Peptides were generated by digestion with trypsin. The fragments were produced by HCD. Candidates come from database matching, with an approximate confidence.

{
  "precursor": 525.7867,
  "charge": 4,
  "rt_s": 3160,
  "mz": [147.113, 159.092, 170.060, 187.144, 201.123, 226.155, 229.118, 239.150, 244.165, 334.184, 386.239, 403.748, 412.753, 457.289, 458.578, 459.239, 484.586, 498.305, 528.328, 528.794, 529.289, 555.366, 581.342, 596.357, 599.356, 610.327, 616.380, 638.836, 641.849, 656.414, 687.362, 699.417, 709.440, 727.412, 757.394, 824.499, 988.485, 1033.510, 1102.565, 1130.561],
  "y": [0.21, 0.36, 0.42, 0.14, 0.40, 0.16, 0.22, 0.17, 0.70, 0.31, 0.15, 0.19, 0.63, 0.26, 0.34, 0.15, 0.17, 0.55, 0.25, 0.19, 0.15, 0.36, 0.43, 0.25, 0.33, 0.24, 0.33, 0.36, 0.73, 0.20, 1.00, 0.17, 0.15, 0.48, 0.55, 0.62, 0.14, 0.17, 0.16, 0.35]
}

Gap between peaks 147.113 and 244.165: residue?
The gap equals 97.052 and corresponds to proline (P), which has a residue mass of 97.053.

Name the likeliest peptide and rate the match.
1. VRIQ[Deamidated]TQPGYANTLRDAAPK | 99%

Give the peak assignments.
147.113 y1, 244.165 y2, 386.239 y4, 528.794 y10++, 610.327 y11++, 638.836 y12++, 687.362 y13++, 458.578 y13+++, 498.305 b4, 599.356 b5, 727.412 b6, 226.155 y2-H2O, 239.150 b2-NH3, 581.342 b5-H2O, 699.417 a6

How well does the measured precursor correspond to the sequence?
Error in ppm: +2.5 (calculated m/z 525.7854).

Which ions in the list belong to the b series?
b4, b5 and b6.

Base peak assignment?
mz=687.362; ion=y13++; description=the last 13 residues (PGYANTLRDAAPK), charge 2+

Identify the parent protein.
Solute carrier family 25 member 3 (SLC25A3, Q00325), residues 188 to 206.